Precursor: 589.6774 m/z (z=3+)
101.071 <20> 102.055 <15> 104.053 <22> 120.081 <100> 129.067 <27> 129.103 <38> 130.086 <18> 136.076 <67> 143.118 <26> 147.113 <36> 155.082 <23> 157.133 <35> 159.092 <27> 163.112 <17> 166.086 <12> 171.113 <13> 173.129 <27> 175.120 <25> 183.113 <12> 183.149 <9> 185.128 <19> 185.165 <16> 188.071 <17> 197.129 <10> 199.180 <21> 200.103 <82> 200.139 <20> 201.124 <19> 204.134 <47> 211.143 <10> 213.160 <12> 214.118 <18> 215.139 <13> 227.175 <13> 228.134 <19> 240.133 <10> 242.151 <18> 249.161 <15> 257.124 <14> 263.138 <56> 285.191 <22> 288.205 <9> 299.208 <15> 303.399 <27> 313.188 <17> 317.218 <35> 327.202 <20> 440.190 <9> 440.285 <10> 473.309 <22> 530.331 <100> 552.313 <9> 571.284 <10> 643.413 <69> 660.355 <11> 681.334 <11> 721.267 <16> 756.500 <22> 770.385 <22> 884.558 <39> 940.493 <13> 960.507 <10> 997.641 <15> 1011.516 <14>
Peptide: GAAIGGGSGAALGAILGGVIGK - very high
Chemical formula: C77H135N23O24
Error: +3.0 ppm
Backbone bonds with an ion: 14 of 21
Neutral mass: 1766.010 Da
Order not fixed by the main ion series: G1-A2, G5-S8, G9-A11, G18-V19
Identified fragments: 147.113 = y1, 204.134 = y2, 317.218 = y3, 473.309 = y5, 530.331 = y6, 643.413 = y7, 756.500 = y8, 884.558 = y10, 997.641 = y11, 129.067 = b2, 200.103 = b3, 313.188 = b4, 571.284 = b8, 770.385 = b11, 940.493 = b13, 1011.516 = b14, 129.103 = y1-H2O, 130.086 = y1-NH3, 299.208 = y3-H2O, 681.334 = b10-H2O, 101.071 = a2, 285.191 = a4, 214.118 = internal-GGV, 228.134 = internal-IGG, 242.151 = internal-AIG, 327.202 = internal-LGGV

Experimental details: Cleaved with trypsin. These are HCD spectra.